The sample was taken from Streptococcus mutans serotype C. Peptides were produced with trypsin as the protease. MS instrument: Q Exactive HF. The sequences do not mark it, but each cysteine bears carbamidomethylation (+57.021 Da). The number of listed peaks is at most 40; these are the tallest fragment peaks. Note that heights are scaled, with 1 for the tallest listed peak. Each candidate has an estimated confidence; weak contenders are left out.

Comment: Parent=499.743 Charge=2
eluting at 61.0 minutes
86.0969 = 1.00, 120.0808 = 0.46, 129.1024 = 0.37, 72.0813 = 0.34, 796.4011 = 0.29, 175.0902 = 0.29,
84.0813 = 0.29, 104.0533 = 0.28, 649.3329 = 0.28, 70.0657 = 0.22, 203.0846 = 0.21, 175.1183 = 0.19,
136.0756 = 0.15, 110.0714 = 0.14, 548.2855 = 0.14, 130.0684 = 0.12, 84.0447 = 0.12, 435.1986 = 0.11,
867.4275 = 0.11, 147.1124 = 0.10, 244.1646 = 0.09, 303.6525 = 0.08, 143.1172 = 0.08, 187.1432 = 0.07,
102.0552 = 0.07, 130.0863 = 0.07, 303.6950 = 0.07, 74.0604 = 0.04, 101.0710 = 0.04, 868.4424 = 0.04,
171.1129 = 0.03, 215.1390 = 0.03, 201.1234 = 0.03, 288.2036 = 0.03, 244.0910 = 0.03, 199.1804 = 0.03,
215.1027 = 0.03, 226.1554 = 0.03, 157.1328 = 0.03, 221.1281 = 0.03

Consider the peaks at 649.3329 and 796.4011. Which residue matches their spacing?
Subtraction gives 147.0682, which matches the residue mass of phenylalanine (F) (147.0684).

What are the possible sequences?
MAFTIMER
Reliability: 99%

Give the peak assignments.
immonium L/I at 86.10; immonium F at 120.08; y6 at 796.40; a2 at 175.09; immonium M at 104.05; y5 at 649.33; b2 at 203.08; y1 at 175.12; y4 at 548.29; immonium E-18 at 84.04; y3 at 435.20; internal TI-28 at 187.14; immonium E at 102.06; immonium T at 74.06; internal TI at 215.14

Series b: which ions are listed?
b2.

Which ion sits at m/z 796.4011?
Ion y6 is the peak at m/z 796.4011: the last 6 residues (FTIMER), charge 1+.